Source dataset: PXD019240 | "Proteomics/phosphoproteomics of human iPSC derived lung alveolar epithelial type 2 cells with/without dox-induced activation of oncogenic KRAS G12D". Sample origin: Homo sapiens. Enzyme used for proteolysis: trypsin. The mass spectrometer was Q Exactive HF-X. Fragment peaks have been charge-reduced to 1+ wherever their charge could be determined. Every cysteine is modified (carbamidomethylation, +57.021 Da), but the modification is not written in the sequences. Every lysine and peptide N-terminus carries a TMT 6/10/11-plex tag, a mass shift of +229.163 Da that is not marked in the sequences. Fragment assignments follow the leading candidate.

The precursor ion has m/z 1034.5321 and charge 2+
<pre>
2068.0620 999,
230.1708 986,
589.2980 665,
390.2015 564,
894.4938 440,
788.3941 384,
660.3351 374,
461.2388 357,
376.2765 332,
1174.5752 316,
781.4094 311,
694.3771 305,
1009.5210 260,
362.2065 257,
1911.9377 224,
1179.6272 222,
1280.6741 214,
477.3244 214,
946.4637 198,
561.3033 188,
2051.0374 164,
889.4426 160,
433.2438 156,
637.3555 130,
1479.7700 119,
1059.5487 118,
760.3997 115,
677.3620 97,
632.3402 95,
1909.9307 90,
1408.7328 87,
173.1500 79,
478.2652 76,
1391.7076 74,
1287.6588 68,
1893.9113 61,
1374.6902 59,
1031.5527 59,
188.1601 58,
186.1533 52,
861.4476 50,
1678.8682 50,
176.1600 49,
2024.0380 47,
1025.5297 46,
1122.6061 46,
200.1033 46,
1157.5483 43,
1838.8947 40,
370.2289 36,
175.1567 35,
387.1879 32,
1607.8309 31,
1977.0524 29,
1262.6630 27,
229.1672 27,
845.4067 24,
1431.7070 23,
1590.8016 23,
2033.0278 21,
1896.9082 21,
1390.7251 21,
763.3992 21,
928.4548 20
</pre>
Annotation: y1+ at 376.2765, y2+ at 477.3244, y3+ at 637.3555, y4+ at 694.3771, y5+ at 781.4094, y6+ at 894.4938, y7+ at 1009.5210, y8+ at 1122.6061, y9+ at 1179.6272, y10+ at 1280.6741, y11+ at 1408.7328, y12+ at 1479.7700, y13+ at 1607.8309, y14+ at 1678.8682, b1+ at 390.2015, b2+ at 461.2388, b3+ at 589.2980, b4+ at 660.3351, b5+ at 788.3941, b6+ at 889.4426, b7+ at 946.4637, b8+ at 1059.5487, b9+ at 1174.5752, b10+ at 1287.6588, b11+ at 1374.6902, b12+ at 1431.7070, y5-H2O+ at 763.3992, y10-H2O+ at 1262.6630, y11-H2O+ at 1390.7251, y11-NH3+ at 1391.7076, y13-NH3+ at 1590.8016, b7-H2O+ at 928.4548, b9-NH3+ at 1157.5483, a1+ at 362.2065, a2+ at 433.2438, a3+ at 561.3033, a4+ at 632.3402, a5+ at 760.3997, a6+ at 861.4476, a8+ at 1031.5527, precursor-H2O++ at 1025.5297, precursor+ at 2068.0620, int AQ at 200.1033, int TGID at 387.1879, intact tag at 230.1708
Putative peptide: CAQAQTGIDLSGCTK
Confidence: very high
Molecular formula: C79[13C]8H148N22[15N]2O29S2; Share of listed intensity explained: 88%; Cleavages seen: 14 of 14; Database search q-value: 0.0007; Protein: Cell cycle and apoptosis regulator protein 2 (CCAR2, Q8N163); Location: 387-401; Residues whose order the peaks leave open: none